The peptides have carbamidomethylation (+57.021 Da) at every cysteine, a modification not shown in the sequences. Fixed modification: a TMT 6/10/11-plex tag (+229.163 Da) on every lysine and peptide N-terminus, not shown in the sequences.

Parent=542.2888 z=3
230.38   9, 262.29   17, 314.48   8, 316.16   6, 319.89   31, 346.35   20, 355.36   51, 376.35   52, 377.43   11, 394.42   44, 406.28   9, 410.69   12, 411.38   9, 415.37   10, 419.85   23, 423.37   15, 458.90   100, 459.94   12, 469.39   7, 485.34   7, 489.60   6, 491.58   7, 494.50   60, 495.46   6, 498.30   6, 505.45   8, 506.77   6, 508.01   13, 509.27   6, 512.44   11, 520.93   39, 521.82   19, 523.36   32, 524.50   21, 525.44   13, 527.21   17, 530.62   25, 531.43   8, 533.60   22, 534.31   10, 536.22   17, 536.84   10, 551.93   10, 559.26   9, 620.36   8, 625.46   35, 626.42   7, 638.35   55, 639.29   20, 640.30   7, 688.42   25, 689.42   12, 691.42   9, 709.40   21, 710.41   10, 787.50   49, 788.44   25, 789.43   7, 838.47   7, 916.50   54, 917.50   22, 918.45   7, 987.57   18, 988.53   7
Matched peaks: 458.90 = b6^2+, 494.50 = b7^2+, 638.35 = y3, 916.50 = b6, 376.35 = y1, 355.36 = y4^2+, 787.50 = b5, 394.42 = b5^2+, 625.46 = b9^2+, 523.36 = y2, 319.89 = y3^2+, 688.42 = b4, 788.44 = b5 isotope, 419.85 = y5^2+, 917.50 = b6 isotope, 709.40 = y4, 639.29 = y3 isotope, 987.57 = b7, 262.29 = y2^2+, 689.42 = b4 isotope, 377.43 = y1 isotope, 710.41 = y4 isotope, 551.93 = b8^2+, 559.26 = b3, 691.42 = y4-H2O, 620.36 = y3-H2O, 838.47 = y5, 485.34 = b7-H2O^2+, 988.53 = b7 isotope, 469.39 = y6^2+
Plausible peptides:
1. SIEEVEADM(+15.99)K | firm, 99%
Elemental formula: C63[13C]8H119N13[15N]2O25S | Bond coverage: 7 of 9 | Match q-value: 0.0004

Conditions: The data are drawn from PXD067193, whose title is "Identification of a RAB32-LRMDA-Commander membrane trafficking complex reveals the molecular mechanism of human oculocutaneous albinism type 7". The sample was sourced from Homo sapiens. Recorded for this sample: material: GFP-trap pulldown from cultured cells; treatment: GFP-trap pull-down; method: TMT 10plex, high-pH fractionated, SPS-MS3, Proteome Discoverer result file. The digest was prepared with trypsin. Dissociation method: CID. MS2 resolution: low (0.5 m/z tolerance).